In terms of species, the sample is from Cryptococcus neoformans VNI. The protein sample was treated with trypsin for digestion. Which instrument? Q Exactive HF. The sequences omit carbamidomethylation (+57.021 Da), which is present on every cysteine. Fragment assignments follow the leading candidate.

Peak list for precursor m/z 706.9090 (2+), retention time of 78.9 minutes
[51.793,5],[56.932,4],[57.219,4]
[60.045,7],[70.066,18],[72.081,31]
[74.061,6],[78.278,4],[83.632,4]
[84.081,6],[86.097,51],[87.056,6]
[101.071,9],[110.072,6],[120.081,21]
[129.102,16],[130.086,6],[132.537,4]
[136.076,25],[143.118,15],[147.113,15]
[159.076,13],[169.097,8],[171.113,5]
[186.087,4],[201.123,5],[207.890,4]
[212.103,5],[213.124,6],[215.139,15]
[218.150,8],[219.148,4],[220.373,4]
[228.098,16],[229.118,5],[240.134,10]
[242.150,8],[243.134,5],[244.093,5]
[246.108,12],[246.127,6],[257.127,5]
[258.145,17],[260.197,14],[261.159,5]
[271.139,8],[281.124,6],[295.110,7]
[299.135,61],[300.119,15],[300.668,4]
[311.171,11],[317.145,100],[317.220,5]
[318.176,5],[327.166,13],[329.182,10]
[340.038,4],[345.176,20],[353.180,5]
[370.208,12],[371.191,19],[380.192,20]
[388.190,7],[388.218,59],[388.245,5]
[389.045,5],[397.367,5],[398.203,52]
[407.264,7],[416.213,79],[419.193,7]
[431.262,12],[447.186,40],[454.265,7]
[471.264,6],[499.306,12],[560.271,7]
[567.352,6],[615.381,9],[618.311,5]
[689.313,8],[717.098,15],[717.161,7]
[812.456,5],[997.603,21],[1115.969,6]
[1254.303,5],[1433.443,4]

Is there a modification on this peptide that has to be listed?
Nope.

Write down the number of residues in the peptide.
15 residues.

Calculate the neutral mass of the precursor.
It comes to 1411.803 Da, via (m/z − 1.00728) × 2.

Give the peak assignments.
147.113,y1 +K
318.176,y3 +NG
431.262,y4 +I
615.381,y6 +AI
997.603,y10
499.306,y10^2
159.076,b2 +AS
246.108,b3 +S
317.145,b4 +A
416.213,b5 +V
129.102,y1-H2O
130.086,y1-NH3
228.098,b3-H2O
299.135,b4-H2O
398.203,b5-H2O
388.218,a5
143.118,internal AV-CO
169.097,internal PA
171.113,internal AV
215.139,internal TI
240.134,internal SAV-H2O
258.145,internal SAV
345.176,internal SSAV
454.265,internal PATIA
567.352,internal PATIAI
60.045,imm. S
70.066,imm. P
72.081,imm. V
74.061,imm. T
84.081,imm. K-NH3
86.097,imm. L/I
87.056,imm. N

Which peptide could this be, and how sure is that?
ASSAVPATIAIINGK
Confidence: 99%

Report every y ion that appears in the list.
y1, y3, y4, y6 and y10.